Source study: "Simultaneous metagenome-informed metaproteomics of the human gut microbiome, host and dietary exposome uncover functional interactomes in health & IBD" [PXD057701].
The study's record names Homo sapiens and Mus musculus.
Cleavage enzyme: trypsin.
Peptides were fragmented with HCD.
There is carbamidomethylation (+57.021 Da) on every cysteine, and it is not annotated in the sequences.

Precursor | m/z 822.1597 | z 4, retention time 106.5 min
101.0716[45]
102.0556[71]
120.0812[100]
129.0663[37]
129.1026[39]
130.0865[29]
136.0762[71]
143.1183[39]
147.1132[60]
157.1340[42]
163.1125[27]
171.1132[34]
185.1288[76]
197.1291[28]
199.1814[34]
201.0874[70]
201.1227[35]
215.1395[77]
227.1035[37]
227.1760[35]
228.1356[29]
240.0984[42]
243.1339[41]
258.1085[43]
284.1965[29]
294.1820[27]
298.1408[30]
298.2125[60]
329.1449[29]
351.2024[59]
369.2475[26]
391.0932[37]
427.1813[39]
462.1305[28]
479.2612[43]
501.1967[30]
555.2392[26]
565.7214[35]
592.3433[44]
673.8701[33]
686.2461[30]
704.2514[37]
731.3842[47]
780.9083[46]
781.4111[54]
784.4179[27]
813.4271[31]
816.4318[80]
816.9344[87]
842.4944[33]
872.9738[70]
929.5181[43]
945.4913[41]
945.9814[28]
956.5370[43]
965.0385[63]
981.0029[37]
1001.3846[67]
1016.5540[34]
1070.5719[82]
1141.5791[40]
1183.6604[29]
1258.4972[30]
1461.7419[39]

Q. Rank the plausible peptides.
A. ELACDDPEAEQVALLAVDYLNNHLLQGFK
Confidence: almost certain
Other contenders: none found

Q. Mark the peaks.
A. 120.0812: imm. F; 816.9344: y14²⁺ 13C; 1070.5719: y9; 816.4318: y14²⁺; 215.1395: a2; 185.1288: internal-LA; 136.0762: imm. Y; 102.0556: a1; 201.0874: internal-EA; 872.9738: y15²⁺; 1001.3846: b9; 965.0385: y17²⁺; 147.1132: y1; 298.2125: internal-ALL; 351.2024: y3; 781.4111: y13²⁺ 13C; 731.3842: y12²⁺; 780.9083: y13²⁺; 101.0716: imm. Q; 592.3433: y5; 929.5181: y16²⁺; 479.2612: y4; 258.1085: internal-EQ; 956.5370: y8; 240.0984: internal-EQ-H2O; 157.1340: internal-LA-CO; 243.1339: b2; 129.1026: y1-H2O; 143.1183: internal-VA-CO; 1461.7419: y12; 427.1813: internal-PEAE; 391.0932: internal-CDD; 227.1035: internal-PE; 704.2514: b6; 227.1760: internal-LL; 199.1814: internal-LL-CO; 171.1132: internal-VA; 673.8701: y11²⁺; 842.4944: y7; 298.1408: internal-PEA; 1258.4972: b11; 686.2461: b6-H2O; 228.1356: internal-QV; 1183.6604: y10; 329.1449: internal-AEQ; 130.0865: y1-NH3; 284.1965: internal-VAL; 462.1305: internal-ACDD; 294.1820: y2; 369.2475: internal-ALLA; 555.2392: internal-PEAEQ

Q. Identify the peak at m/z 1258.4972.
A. m/z 1258.4972 is assigned as b11, that is, the first 11 residues (ELACDDPEAEQ), charge 1+.

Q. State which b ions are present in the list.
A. b2, b6, b9 and b11.